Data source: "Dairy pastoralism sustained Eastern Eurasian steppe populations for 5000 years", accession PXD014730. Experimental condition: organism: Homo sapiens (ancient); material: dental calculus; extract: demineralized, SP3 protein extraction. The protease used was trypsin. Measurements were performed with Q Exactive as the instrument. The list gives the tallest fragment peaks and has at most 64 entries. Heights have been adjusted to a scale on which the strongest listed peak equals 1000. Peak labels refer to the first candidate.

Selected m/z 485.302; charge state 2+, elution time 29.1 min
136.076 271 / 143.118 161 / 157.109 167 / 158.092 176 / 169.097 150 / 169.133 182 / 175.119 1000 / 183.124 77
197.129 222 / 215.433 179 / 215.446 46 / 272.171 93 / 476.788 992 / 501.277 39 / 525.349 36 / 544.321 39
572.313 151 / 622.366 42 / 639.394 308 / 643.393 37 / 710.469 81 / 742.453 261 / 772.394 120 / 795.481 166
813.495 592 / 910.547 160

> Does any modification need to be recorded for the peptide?
Negative.

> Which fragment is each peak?
y1 (175.119), y5 (544.321), y6 (643.393), y7 (742.453), y8 (813.495), b5 (525.349), b6 (639.394), b8 (795.481), y1-H2O (157.109), y1-NH3 (158.092), b6-NH3 (622.366), precursor-NH3^2+ (476.788)

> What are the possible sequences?
RAVVVNVGR (prob. 99%)

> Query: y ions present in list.
y1, y5, y6, y7 and y8.

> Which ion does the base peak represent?
m/z 175.119, ion y1, the last residue (R), charge 1+.

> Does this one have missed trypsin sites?
Missed sites: 1, after R1.

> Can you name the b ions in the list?
b5, b6 and b8.